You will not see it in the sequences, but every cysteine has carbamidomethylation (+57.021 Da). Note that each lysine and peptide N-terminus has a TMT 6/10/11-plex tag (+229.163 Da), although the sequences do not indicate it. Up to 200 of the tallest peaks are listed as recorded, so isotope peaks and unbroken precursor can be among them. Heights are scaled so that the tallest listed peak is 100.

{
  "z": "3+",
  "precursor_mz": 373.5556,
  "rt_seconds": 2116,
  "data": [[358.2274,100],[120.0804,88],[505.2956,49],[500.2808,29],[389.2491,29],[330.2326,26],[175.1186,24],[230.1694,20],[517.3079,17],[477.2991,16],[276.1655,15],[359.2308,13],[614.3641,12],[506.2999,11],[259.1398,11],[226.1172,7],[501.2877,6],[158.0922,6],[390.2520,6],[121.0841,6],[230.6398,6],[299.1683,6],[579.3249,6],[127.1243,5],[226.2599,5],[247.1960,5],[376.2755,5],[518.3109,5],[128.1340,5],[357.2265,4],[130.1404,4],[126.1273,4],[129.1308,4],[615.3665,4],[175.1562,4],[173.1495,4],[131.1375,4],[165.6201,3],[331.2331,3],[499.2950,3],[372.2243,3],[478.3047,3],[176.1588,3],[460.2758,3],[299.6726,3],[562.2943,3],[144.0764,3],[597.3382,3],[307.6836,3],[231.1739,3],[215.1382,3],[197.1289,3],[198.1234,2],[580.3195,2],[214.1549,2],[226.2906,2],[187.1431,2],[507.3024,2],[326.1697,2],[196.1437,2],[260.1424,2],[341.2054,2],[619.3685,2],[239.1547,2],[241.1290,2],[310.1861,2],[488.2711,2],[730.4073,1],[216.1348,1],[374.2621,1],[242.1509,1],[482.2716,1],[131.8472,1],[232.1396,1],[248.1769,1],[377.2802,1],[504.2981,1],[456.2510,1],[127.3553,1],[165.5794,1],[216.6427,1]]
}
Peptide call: QFPQLTR
Estimated probability: 99%
Alternatives: none
PTMs: only the fixed ones | Molecular formula: C48[13C]4H84N13[15N]O13 | Theoretical neutral mass: 1117.6447 Da | Precursor error: +0.3 ppm | Intensity explained: 87% | Order not fixed by the main ion series: none
Labelled peaks:
120.0804,F immonium
121.0841,F immonium 13C
126.1273,reporter ion
127.1243,reporter ion
128.1340,reporter ion
129.1308,reporter ion
130.1404,reporter ion
131.1375,reporter ion
158.0922,y1-NH3
175.1186,y1
187.1431,int. LT-CO
197.1289,int. LT-H2O
198.1234,int. PQ-CO
214.1549,int. QL-CO
215.1382,int. LT
226.1172,int. PQ
230.1694,cleaved tag
231.1739,cleaved tag 13C
242.1509,int. QL
259.1398,y2-NH3
260.1424,y2-NH3 13C
276.1655,y2
299.1683,y5-NH3^2+
299.6726,y5-NH3^2+ 13C
307.6836,y5^2+
330.2326,a1
331.2331,a1 13C
358.2274,b1
359.2308,b1 13C
389.2491,y3
390.2520,y3 13C
477.2991,a2
478.3047,a2 13C
488.2711,b2-NH3
499.2950,y4-H2O
500.2808,y4-NH3
501.2877,y4-NH3 13C
505.2956,b2
506.2999,b2 13C
507.3024,b2 13C2
517.3079,y4
518.3109,y4 13C
597.3382,y5-NH3
614.3641,y5
615.3665,y5 13C
730.4073,b4

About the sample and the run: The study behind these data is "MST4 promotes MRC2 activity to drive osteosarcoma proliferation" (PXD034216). The sample material stems from Homo sapiens. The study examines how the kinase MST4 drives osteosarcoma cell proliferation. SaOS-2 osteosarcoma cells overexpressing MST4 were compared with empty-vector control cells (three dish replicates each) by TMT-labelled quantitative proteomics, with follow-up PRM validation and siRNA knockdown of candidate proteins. Recorded for this sample: strain: SaOS-2; material: osteosarcoma cells; tmt mix: MST4 overexpression and empty vector control, three replicates each. The digesting enzyme was trypsin. Spectra were acquired by HCD fragmentation; the instrument was Orbitrap Fusion.